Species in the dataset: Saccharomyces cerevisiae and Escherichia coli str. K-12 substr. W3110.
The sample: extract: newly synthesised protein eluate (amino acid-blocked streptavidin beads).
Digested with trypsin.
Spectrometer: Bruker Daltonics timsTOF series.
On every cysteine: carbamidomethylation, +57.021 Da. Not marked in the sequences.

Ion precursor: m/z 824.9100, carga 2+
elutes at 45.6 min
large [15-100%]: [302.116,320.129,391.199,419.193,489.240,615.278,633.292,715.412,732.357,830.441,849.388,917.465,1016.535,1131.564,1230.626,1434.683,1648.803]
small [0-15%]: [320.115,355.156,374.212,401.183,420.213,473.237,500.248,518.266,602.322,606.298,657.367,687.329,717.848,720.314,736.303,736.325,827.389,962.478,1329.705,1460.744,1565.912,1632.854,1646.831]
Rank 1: TSMVVDVSDLLDQAR [99%]
Modified residues: none | Theoretical neutral mass: 1647.8138 Da | Precursor mass error: -5.1 ppm | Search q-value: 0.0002 | Source protein: Adenylosuccinate synthetase (purA, P0A7D6) | Observed mass: 1647.805 Da | Peptide ends: one end was not made by the enzyme | Residues whose order the peaks leave open: T1-S2, Q13-R15
Peak annotations:
302.116 → b3-H2O
320.129 → b3
374.212 → y3
391.199 → a4
401.183 → b4-H2O
419.193 → b4
489.240 → y4
500.248 → b5-H2O
518.266 → b5
602.322 → y5
615.278 → b6-H2O
633.292 → b6
715.412 → y6
732.357 → b7
830.441 → y7
917.465 → y8
1016.535 → y9
1131.564 → y10
1230.626 → y11
1329.705 → y12
1460.744 → y13